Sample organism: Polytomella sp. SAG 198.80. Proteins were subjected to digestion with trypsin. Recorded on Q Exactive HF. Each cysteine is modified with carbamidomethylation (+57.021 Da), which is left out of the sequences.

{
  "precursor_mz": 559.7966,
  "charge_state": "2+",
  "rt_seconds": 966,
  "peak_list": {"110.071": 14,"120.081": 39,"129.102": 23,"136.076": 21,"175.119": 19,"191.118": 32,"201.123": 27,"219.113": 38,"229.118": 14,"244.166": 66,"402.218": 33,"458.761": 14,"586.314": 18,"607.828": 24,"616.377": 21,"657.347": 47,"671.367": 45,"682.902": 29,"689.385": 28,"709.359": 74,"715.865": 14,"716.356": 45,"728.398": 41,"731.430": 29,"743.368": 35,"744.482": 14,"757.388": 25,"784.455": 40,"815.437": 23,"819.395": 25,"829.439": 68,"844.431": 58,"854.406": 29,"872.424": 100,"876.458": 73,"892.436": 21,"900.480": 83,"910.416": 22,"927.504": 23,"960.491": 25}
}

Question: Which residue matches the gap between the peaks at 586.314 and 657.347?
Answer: The gap is 71.033, which matches alanine (A), residue mass 71.037.

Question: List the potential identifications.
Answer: FAATAANLDPK
Estimated probability: 0.99

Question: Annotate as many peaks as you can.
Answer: 120.081 = immonium F, 129.102 = y1-H2O+, 191.118 = a2+, 219.113 = b2+, 244.166 = y2+, 586.314 = y5+, 657.347 = y6+, 728.398 = y7+, 743.368 = b8-NH3+, 829.439 = y8+, 900.480 = y9+

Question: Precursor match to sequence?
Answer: The error is +1.7 ppm, given a calculated m/z of 559.7957.

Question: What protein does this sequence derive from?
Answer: Glucosidase II subunit alpha (PPAR00522_LOCUS7393, A0A7S0UX36, Polytomella parva), residues 548 to 558.

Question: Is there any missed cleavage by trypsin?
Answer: Missed cleavages: none.